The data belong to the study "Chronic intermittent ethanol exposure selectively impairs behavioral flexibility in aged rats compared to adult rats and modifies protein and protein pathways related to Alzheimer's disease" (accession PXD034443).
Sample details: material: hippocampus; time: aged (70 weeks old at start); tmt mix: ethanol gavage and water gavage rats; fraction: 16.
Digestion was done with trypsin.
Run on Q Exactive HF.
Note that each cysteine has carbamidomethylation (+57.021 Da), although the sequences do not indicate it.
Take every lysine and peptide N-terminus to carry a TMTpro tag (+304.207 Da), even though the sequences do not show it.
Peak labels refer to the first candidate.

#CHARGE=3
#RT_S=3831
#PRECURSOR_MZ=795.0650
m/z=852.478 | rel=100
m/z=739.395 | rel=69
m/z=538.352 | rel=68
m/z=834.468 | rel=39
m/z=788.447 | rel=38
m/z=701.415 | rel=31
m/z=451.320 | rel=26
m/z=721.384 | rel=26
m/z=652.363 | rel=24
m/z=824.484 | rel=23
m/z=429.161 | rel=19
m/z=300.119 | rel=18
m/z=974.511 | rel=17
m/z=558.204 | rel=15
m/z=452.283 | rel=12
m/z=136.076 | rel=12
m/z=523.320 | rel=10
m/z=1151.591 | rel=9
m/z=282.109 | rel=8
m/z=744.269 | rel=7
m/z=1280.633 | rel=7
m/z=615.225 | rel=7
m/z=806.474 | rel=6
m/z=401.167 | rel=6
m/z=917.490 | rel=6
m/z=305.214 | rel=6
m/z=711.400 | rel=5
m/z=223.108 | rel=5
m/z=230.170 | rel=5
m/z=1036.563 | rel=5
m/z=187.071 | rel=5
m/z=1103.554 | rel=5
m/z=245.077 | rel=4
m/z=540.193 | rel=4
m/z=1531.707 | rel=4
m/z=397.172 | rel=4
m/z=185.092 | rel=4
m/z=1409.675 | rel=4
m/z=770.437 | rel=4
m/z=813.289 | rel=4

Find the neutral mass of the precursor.
2382.173 Da = 3 × (m/z − 1.00728).

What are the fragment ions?
Imm-Y: 136.076
internal PS: 185.092
internal EG: 187.071
internal DE: 245.077
internal PSD-H2O: 282.109
internal PSD: 300.119
intact tag: 305.214
internal PSDE: 429.161
y1: 451.320
b1: 452.283
b2: 523.320
y2: 538.352
internal PSDEE: 558.204
internal PSDEEG: 615.225
b3: 652.363
y3: 701.415
a4: 711.400
b4-H2O: 721.384
b4: 739.395
y4-H2O: 770.437
y4: 788.447
a5: 824.484
b5-H2O: 834.468
b5: 852.478
y5: 917.490
y6: 974.511
b7: 1036.563
y7: 1103.554
b8: 1151.591
b9: 1280.633
b10: 1409.675
y11: 1531.707

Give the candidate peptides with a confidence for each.
FAESLPSDEEGESYSK
How sure: firm, 99%
Other candidates: none found

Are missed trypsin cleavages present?
Missed sites: 0.

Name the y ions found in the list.
y1, y2, y3, y4, y5, y6, y7 and y11.

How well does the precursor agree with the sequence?
Error +0.3 ppm vs. calculated m/z 795.0647.

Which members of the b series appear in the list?
b1, b2, b3, b4, b5, b7, b8, b9 and b10.